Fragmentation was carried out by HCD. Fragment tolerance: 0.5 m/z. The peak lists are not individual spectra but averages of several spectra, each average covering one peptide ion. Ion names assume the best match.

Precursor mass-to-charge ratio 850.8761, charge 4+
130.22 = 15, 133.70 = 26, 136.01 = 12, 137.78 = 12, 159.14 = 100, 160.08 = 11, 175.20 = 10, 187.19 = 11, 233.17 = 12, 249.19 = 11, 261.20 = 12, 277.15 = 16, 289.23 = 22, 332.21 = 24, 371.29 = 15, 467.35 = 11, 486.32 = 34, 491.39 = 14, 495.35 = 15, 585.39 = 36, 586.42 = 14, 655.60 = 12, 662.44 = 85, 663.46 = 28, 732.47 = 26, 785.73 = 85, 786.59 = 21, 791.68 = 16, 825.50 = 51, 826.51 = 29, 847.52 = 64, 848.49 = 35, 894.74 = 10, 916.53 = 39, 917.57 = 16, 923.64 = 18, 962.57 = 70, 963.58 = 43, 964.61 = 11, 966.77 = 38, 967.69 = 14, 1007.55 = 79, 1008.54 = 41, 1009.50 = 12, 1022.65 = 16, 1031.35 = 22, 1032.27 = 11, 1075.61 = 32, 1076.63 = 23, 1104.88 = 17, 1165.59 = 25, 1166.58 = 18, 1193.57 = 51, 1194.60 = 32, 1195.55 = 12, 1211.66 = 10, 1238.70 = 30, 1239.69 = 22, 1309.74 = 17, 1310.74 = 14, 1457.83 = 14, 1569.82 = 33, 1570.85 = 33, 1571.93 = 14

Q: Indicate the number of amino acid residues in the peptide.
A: 27 amino acid residues.

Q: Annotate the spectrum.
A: 175.20 (y1) | 289.23 (y2) | 662.44 (y5) | 825.50 (y6) | 962.57 (y7) | 1075.61 (y8) | 1238.70 (y9) | 1309.74 (y10) | 655.60 (y10^2+) | 1569.82 (y12) | 785.73 (y12^2+) | 894.74 (y14^2+) | 966.77 (y16^2+) | 1031.35 (y17^2+) | 1104.88 (y18^2+) | 371.29 (b3) | 486.32 (b4) | 585.39 (b5) | 732.47 (b6) | 847.52 (b7) | 1007.55 (b8) | 1193.57 (b9) | 916.53 (b15^2+) | 1165.59 (a9) | 159.14 (immonium W) | 586.42 (b5 iso1) | 663.46 (y5 iso1) | 826.51 (y6 iso1) | 848.49 (b7 iso1) | 963.58 (y7 iso1) | 1008.54 (b8 iso1) | 1076.63 (y8 iso1) | 1194.60 (b9 iso1) | 1239.69 (y9 iso1) | 1310.74 (y10 iso1) | 1570.85 (y12 iso1)

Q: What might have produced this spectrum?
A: {"RVDDVFDC(cam)WFESGSMPYAYIHYPFENR": "99%"}

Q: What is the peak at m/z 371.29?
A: m/z 371.29 is labelled b3, which refers to the first 3 residues (RVD), charge 1+.